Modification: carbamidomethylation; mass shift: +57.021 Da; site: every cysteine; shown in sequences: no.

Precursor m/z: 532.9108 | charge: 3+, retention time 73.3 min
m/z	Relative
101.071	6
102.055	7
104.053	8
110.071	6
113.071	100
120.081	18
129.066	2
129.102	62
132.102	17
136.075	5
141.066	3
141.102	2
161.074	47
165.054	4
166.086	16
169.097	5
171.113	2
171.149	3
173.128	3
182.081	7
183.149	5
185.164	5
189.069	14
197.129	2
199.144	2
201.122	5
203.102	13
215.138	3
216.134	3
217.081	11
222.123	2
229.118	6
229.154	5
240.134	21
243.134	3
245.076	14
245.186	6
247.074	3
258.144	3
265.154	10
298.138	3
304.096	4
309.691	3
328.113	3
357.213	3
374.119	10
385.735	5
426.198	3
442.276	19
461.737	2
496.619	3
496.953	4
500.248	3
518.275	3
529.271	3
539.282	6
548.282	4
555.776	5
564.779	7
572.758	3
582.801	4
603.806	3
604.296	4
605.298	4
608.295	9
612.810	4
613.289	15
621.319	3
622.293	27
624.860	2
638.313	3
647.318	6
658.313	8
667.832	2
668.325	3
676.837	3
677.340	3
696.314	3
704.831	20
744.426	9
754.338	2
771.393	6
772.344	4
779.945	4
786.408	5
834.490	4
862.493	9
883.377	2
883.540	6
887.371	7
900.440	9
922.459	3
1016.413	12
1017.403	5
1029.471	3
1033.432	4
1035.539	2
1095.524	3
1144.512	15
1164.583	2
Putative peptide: GMDEELERDEKVF, confident, 99%
PTMs: none; Chemical formula: C67H105N17O26S; Monoisotopic mass: 1595.7137 Da; Error: -2.0 ppm; Intensity explained: 24%; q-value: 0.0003; From protein: Pyruvate dehydrogenase E1 component subunit beta, mitochondrial (PDHB, P11177); Taxon: Homo sapiens; Order taken from the database: G1-M2, E7-E10
Ions assigned: 102.055 is immonium E, 104.053 is immonium M, 120.081 is immonium F, 161.074 is a2, 166.086 is y1, 189.069 is b2, 197.129 is y3^2, 265.154 is y2, 304.096 is b3, 357.213 is internal EKV, 374.119 is internal DEE, 461.737 is y7^2, 518.275 is y8^2, 529.271 is internal RDEK, 582.801 is y9^2, 638.313 is y10-H2O^2, 647.318 is y10^2, 696.314 is y11-NH3^2, 704.831 is y11^2, 922.459 is y7, 1035.539 is y8, 1164.583 is y9

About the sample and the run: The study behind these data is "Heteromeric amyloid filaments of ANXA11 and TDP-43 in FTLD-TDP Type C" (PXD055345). The sample was sourced from Homo sapiens. The sample: material: prefrontal cortex, sarkosyl-insoluble filament extract; clinical group: FTLD-TDP type C; extract: sarkosyl-insoluble, chymotrypsin digest; fraction: 1. Digested with chymotrypsin. The mass spectrometer used was Q Exactive Plus, with HCD as the fragmentation method.